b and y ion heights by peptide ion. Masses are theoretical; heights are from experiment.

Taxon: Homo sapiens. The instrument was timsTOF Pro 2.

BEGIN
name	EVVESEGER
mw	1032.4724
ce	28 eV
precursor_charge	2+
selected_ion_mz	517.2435
[229.1183,7] = b2, [328.1867,2] = b3, [361.1830,9] = y3
[457.2293,10] = b4, [490.2256,13] = y4, [577.2576,50] = y5
[706.3002,100] = y6, [805.3687,81] = y7, [859.3680,4] = b8
[904.4371,3] = y8
END

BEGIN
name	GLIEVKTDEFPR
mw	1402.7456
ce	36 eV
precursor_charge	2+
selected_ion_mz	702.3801
[284.1969,50] = b3, [413.2395,29] = b4, [419.2401,4] = y3
[512.3079,20] = b5, [548.2827,30] = y4, [663.3097,31] = y5
[741.4505,25] = b7, [764.3574,85] = y6, [856.4775,19] = b8
[892.4523,100] = y7, [985.5201,26] = b9, [991.5208,31] = y8
[1120.5634,40] = y9, [1132.5885,5] = b10, [1233.6473,21] = y10
END

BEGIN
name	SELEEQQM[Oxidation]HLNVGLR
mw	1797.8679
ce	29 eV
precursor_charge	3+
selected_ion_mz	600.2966
[217.0819,34] = b2, [288.2030,18] = y2, [330.1660,13] = b3
[459.2086,14] = b4, [478.2607,41] = y8++, [542.2900,44] = y9++
[558.3358,49] = y5, [606.3193,12] = y10++, [670.8406,81] = y11++
[671.4199,22] = y6, [727.8326,11] = b12++, [735.3619,100] = y12++
[756.3434,6] = b13++, [791.9039,80] = y13++, [808.4788,26] = y7
[955.5142,5] = y8, [1083.5728,13] = y9
END

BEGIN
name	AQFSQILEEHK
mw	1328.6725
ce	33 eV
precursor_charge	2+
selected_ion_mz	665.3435
[284.1717,55] = y2, [347.1714,48] = b3, [413.2143,55] = y3
[434.2034,62] = b4, [542.2569,62] = y4, [655.3409,43] = y5
[675.3461,21] = b6, [768.4250,23] = y6, [896.4836,40] = y7
[917.4727,41] = b8, [983.5156,100] = y8, [1130.5841,37] = y9
[1183.5742,9] = b10
END

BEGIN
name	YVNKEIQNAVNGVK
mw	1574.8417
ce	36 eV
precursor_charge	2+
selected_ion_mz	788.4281
[303.2027,100] = y3, [417.2456,10] = y4, [634.3195,51] = b5
[701.3940,11] = y7, [747.4036,22] = b6, [875.4622,51] = b7
[942.5367,24] = y9, [989.5051,10] = b8, [1071.5793,22] = y10
END

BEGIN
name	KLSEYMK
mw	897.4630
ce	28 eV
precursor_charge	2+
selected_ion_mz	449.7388
[278.1533,9] = y2, [441.2166,21] = y3, [458.2609,14] = b4
[570.2592,1] = y4, [621.3243,15] = b5, [657.2913,100] = y5
[752.3647,3] = b6, [770.3753,87] = y6
END